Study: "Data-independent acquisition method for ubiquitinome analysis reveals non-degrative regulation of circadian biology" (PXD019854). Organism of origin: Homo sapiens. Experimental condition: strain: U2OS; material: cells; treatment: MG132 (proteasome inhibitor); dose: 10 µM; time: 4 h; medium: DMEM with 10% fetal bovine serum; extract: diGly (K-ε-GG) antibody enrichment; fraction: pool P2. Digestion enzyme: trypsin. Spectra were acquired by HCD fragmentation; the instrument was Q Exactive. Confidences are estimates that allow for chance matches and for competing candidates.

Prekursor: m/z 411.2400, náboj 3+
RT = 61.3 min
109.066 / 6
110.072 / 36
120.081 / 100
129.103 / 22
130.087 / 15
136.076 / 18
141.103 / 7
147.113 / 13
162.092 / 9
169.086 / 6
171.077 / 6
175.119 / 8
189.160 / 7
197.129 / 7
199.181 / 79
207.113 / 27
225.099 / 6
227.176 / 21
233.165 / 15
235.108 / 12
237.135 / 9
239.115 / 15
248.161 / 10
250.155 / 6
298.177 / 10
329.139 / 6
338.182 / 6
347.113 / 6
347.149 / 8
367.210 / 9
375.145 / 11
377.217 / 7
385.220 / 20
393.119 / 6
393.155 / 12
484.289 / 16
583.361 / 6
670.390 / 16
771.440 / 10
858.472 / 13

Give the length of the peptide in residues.
11 amino acid residues.

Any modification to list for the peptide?
No.

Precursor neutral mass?
Mass (neutral) 1230.698 Da, computed as (m/z − 1.00728) × 3.

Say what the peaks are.
110.072: imm. H | 120.081: imm. F | 129.103: y1-H2O | 130.087: y1-NH3 | 147.113: y1 | 199.181: a2 | 207.113: internal-FS-CO | 227.176: b2 | 235.108: internal-FS | 237.135: internal-VH | 239.115: internal-HT | 248.161: y2 | 338.182: internal-VHT | 367.210: y3-H2O | 377.217: y7-H2O++ | 385.220: y3 | 484.289: y4 | 583.361: y5 | 670.390: y6 | 771.440: y7 | 858.472: y8

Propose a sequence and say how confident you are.
#1 LLFSTSVVHTK, probability 0.99

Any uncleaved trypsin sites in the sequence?
None present.

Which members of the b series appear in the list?
b2.

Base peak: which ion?
At m/z 120.081: imm. F, corresponding to the immonium ion of phenylalanine.